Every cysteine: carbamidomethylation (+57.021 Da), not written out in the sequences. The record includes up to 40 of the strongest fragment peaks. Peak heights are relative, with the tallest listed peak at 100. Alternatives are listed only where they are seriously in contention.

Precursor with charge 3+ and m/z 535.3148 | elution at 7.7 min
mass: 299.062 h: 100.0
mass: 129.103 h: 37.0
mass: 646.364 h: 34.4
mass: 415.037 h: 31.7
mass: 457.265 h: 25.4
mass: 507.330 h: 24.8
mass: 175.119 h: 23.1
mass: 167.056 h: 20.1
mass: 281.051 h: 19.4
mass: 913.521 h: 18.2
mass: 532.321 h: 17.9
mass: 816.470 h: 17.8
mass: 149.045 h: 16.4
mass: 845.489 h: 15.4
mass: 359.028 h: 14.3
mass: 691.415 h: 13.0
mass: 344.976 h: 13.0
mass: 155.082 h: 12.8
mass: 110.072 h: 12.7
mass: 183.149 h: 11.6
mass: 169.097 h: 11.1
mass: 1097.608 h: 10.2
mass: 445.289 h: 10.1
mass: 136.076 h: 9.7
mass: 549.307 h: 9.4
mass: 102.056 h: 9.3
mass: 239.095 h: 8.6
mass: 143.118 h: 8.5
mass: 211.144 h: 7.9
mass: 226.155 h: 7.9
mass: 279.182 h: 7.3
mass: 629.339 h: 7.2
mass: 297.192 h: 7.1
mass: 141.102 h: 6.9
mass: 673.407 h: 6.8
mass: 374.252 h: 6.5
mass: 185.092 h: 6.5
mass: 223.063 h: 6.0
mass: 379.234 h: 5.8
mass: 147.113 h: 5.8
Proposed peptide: KPAPLPSPGLNSAAKR
Chance of being right: 0.99
Modified residues: none | Calculated mass: 1602.9206 Da | Precursor error: +1.2 ppm | Bond coverage: 11 of 15 | From protein: B-cell lymphoma/leukemia 11B (BCL11B, Q9C0K0) | Residues: 672-687 | Species: Homo sapiens | Residues the ladder does not order: K1-P2, P4-L5, P6-S7, A14-K15
Peak labels:
int. PA-CO 141.10
int. PG 155.08
int. PA 169.10
y1 175.12
int. PL-CO 183.15
int. PS 185.09
int. PL 211.14
b2 226.16
b3-H2O 279.18
b3 297.19
y3 374.25
int. PAPL 379.23
y4 445.29
y9++ 457.27
b5 507.33
y5 532.32
y11++ 549.31
y6-NH3 629.34
y6 646.36
b7-H2O 673.41
b7 691.42
y8 816.47
b9 845.49
y9 913.52
y11 1097.61

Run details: Organism: Homo sapiens. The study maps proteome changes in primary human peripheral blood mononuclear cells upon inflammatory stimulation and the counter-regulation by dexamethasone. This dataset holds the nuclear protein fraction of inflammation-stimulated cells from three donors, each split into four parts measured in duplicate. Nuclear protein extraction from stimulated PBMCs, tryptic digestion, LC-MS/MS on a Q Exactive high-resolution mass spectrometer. Proteins were proteolysed with trypsin. The fragments were produced by HCD.